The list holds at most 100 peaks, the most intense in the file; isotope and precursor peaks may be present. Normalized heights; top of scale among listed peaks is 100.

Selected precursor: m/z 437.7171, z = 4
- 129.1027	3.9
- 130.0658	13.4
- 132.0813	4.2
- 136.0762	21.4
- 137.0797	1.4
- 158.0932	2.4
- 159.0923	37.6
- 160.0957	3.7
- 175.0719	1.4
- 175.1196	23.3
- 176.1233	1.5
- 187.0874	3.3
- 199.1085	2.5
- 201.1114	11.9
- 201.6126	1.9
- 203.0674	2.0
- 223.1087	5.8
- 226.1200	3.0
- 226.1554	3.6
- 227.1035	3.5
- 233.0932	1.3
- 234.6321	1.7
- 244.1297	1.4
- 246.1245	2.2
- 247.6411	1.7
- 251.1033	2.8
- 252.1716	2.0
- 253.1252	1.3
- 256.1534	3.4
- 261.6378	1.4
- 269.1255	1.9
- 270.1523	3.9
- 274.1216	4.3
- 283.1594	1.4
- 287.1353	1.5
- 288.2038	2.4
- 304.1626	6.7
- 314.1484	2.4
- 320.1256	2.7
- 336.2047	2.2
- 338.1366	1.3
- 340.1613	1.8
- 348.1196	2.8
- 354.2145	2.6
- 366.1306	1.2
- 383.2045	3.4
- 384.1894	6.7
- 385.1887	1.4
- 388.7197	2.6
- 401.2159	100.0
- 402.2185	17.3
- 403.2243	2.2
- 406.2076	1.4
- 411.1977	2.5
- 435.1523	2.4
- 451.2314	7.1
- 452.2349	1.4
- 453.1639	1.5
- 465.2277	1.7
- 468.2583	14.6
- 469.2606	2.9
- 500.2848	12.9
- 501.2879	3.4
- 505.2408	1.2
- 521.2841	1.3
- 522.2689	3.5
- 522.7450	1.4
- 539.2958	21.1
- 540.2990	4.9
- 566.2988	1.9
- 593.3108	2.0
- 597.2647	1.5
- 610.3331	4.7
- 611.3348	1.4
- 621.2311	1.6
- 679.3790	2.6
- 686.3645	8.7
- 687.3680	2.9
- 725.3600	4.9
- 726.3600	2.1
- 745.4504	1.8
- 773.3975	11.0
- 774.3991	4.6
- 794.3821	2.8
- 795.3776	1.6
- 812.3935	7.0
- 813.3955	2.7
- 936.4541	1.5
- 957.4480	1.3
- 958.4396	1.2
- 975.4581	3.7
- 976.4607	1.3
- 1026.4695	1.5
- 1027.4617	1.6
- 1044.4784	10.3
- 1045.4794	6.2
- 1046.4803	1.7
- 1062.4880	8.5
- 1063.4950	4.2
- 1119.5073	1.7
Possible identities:
1. KPQNAADSYSWVPER (high)
Modified residues: none; Calculated monoisotopic mass: 1746.8325 Da; Precursor mass error: +3.9 ppm; Intensity explained: 88%; Bond coverage: 13 of 14; Protein: Complement component C1q receptor (CD93, Q9NPY3); Protein's organism: Homo sapiens; Neutral mass: 1746.839 Da
Peak identities:
* 175.1196 = y1
* 304.1626 = y2
* 401.2159 = y3
* 201.1114 = y3²⁺
* 500.2848 = y4
* 686.3645 = y5
* 773.3975 = y6
* 936.4541 = y7
* 226.1554 = b2
* 354.2145 = b3
* 468.2583 = b4
* 234.6321 = b4²⁺
* 539.2958 = b5
* 270.1523 = b5²⁺
* 610.3331 = b6
* 725.3600 = b7
* 812.3935 = b8
* 975.4581 = b9
* 1062.4880 = b10
* 158.0932 = y1-NH3
* 287.1353 = y2-NH3
* 383.2045 = y3-H2O
* 384.1894 = y3-NH3
* 336.2047 = b3-H2O
* 451.2314 = b4-NH3
* 226.1200 = b4-NH3²⁺
* 521.2841 = b5-H2O
* 522.2689 = b5-NH3
* 261.6378 = b5-NH3²⁺
* 593.3108 = b6-NH3
* 794.3821 = b8-H2O
* 957.4480 = b9-H2O
* 1044.4784 = b10-H2O
* 522.7450 = b10-H2O²⁺
* 175.0719 = internal-DS-CO
* 199.1085 = internal-PE-CO
* 203.0674 = internal-DS
* 223.1087 = internal-SY-CO
* 227.1035 = internal-PE
* 233.0932 = internal-SY-H2O
* 246.1245 = internal-SW-CO
* 251.1033 = internal-SY
* 274.1216 = internal-SW
* 314.1484 = internal-QNA
* 320.1256 = internal-SYS-H2O
* 338.1366 = internal-SYS
* 340.1613 = internal-PQN
* 348.1196 = internal-DSY-H2O
* 366.1306 = internal-DSY
* 411.1977 = internal-PQNA
* 453.1639 = internal-DSYS
* 597.2647 = internal-PQNAAD
* 136.0762 = Y immonium
* 159.0923 = W immonium
* 137.0797 = Y immonium M+1
* 160.0957 = W immonium M+1
* 176.1233 = y1 M+1
* 201.6126 = y3²⁺ M+1
* 385.1887 = y3-NH3 M+1
* 402.2185 = y3 M+1
* 403.2243 = y3 M+2
* 452.2349 = b4-NH3 M+1
* 469.2606 = b4 M+1
* 501.2879 = y4 M+1
* 540.2990 = b5 M+1
* 611.3348 = b6 M+1
* 687.3680 = y5 M+1
* 726.3600 = b7 M+1
* 774.3991 = y6 M+1
* 813.3955 = b8 M+1
* 976.4607 = b9 M+1
* 1045.4794 = b10-H2O M+1
* 1046.4803 = b10-H2O M+2
* 1063.4950 = b10 M+1

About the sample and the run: Origin (species): Homo sapiens. Enzymatic digestion was performed using trypsin. The technique used to fragment the peptides was HCD.